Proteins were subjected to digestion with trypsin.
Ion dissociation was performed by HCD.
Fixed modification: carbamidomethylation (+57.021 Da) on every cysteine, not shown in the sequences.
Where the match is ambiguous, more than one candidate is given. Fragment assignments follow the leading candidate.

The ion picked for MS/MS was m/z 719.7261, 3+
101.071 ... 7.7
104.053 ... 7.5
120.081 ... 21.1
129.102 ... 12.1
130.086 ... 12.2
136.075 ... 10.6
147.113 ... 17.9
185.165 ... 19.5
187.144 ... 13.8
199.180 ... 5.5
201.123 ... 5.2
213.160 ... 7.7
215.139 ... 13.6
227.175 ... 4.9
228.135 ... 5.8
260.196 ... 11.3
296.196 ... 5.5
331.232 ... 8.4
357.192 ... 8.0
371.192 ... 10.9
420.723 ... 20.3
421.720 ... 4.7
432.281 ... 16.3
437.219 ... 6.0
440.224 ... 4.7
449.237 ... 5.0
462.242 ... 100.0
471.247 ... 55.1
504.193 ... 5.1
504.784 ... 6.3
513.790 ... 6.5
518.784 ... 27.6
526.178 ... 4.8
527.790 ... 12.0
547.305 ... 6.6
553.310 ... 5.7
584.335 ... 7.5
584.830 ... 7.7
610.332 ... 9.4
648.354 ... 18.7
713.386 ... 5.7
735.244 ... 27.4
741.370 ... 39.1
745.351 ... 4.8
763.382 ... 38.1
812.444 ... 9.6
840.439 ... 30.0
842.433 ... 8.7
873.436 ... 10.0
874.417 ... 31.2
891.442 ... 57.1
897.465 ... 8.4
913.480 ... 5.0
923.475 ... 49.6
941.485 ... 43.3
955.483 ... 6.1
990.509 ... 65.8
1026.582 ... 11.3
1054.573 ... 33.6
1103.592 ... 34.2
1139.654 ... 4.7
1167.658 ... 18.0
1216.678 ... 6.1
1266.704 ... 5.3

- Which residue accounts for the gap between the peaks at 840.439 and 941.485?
  That is a gap of 101.046, so it matches threonine (T) (residue mass 101.048).

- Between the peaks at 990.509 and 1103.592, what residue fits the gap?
  gap=113.083; residue=leucine or isoleucine (L/I); residue mass=113.084

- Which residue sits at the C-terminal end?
  That is lysine (K).

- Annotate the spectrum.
  147.113 = y1, 260.196 = y2, 331.232 = y3, 432.281 = y4, 547.305 = y5, 648.354 = y6, 763.382 = y7, 891.442 = y8, 990.509 = y9, 1103.592 = y10, 1216.678 = y11, 440.224 = b4, 553.310 = b5, 610.332 = b6, 741.370 = b7, 371.192 = b7(2+), 840.439 = b8, 420.723 = b8(2+), 941.485 = b9, 471.247 = b9(2+), 1054.573 = b10, 527.790 = b10(2+), 1167.658 = b11, 584.335 = b11(2+), 129.102 = y1-H2O, 130.086 = y1-NH3, 873.436 = y8-H2O, 874.417 = y8-NH3, 437.219 = y8-H2O(2+), 923.475 = b9-H2O, 462.242 = b9-H2O(2+), 518.784 = b10-H2O(2+), 812.444 = a8, 1026.582 = a10, 1139.654 = a11, 185.165 = int(LV-CO), 187.144 = int(TI-CO), 199.180 = int(IL-CO), 201.123 = int(VT), 213.160 = int(LV), 215.139 = int(TI), 227.175 = int(IL), 228.135 = int(VQ), 101.071 = Q immonium, 104.053 = M immonium

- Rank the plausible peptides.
  PARDLGMVTILVQDTDTALK - firm

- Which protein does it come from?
  Bifunctional epoxide hydrolase 2 (EPHX2, P34913), residues 192 to 211.

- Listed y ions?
  y1, y2, y3, y4, y5, y6, y7, y8, y9, y10 and y11.

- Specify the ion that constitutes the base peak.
  The peak at m/z 462.242 is the ion b9-H2O(2+), which here means the first 9 residues (PARDLGMVT), charge 2+ after loss of water.

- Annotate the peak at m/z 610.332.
  The peak at m/z 610.332 is the ion b6, which here means the first 6 residues (PARDLG), charge 1+.